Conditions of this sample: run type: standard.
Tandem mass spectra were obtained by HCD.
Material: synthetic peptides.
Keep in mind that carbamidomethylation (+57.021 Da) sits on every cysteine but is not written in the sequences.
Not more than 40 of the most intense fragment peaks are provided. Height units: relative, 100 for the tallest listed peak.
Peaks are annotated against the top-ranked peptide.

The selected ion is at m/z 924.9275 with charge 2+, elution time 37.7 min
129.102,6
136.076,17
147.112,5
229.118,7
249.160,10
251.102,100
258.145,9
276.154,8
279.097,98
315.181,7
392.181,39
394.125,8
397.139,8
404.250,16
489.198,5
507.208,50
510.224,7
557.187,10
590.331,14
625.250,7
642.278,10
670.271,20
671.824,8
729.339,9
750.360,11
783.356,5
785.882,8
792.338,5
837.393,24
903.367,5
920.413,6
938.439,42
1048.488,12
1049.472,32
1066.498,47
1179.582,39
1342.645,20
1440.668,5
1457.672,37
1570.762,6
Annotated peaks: 147.112 (y1+); 276.154 (y2+); 404.250 (y3+); 590.331 (y4+); 750.360 (y5+); 837.393 (y6+); 938.439 (y7+); 1066.498 (y8+); 1179.582 (y9+); 1342.645 (y10+); 671.824 (y10++); 1457.672 (y11+); 729.339 (y11++); 1570.762 (y12+); 785.882 (y12++); 279.097 (b2+); 392.181 (b3+); 507.208 (b4+); 670.271 (b5+); 783.356 (b6+); 129.102 (y1-H2O+); 258.145 (y2-H2O+); 1048.488 (y8-H2O+); 1049.472 (y8-NH3+); 489.198 (b4-H2O+); 251.102 (a2+); 642.278 (a5+); 229.118 (internal ID); 315.181 (internal WK); 136.076 (immonium Y)
Leading candidate: DYIDYIQTSCWKEK
Match confidence: 0.99
Theoretical neutral mass: 1847.8400 Da | Precursor neutral mass: 1847.840 Da